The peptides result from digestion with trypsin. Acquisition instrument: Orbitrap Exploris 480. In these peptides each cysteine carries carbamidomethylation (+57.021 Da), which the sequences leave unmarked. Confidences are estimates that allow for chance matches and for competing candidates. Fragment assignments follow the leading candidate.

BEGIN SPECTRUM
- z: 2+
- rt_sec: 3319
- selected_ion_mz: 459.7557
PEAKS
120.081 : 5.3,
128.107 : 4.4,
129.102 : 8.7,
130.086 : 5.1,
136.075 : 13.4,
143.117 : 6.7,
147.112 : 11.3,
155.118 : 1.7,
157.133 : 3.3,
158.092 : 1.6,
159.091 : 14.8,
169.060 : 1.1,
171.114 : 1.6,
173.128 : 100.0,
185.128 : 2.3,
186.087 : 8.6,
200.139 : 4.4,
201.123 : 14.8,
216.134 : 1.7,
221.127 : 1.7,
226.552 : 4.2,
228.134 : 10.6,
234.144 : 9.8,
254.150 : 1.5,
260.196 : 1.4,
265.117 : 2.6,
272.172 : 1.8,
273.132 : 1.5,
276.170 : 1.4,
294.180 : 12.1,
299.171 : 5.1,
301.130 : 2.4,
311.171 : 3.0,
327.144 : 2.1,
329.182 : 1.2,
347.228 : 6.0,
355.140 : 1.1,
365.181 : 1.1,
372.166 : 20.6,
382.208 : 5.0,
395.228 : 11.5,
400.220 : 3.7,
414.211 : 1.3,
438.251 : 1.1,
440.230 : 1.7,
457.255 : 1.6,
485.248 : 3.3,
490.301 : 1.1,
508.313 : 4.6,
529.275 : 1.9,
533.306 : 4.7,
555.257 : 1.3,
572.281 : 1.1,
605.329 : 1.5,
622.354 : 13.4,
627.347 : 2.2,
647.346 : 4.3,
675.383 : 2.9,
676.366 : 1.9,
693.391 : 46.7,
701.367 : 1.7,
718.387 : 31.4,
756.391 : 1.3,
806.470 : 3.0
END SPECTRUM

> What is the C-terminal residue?
Lysine, written K.

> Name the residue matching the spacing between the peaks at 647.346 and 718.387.
The gap comes to 71.041. The residue that fits is alanine (A), residue mass 71.037.

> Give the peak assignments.
147.112 (y1); 234.144 (y2); 347.228 (y3); 533.306 (y4); 647.346 (y5); 718.387 (y6); 201.123 (b2); 572.281 (b5); 129.102 (y1-18); 130.086 (y1-17); 216.134 (y2-18); 701.367 (y6-17); 254.150 (b3-18); 555.257 (b5-17); 173.128 (a2); 157.133 (internal-IA-28); 158.092 (internal-AN-28); 185.128 (internal-IA); 186.087 (internal-AN); 273.132 (internal-NW-28); 299.171 (internal-IAN); 301.130 (internal-NW); 372.166 (internal-ANW); 414.211 (internal-NWI); 485.248 (internal-IANW); 159.091 (imm(W))

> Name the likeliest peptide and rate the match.
SIANWISK
Chance of being right: 0.99
Close rivals: n/a

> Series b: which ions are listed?
b2 and b5.

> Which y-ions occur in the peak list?
y1, y2, y3, y4, y5 and y6.

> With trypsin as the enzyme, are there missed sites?
None.

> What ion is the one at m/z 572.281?
The signal at m/z 572.281 is annotated b5: the first 5 residues (SIANW), charge 1+.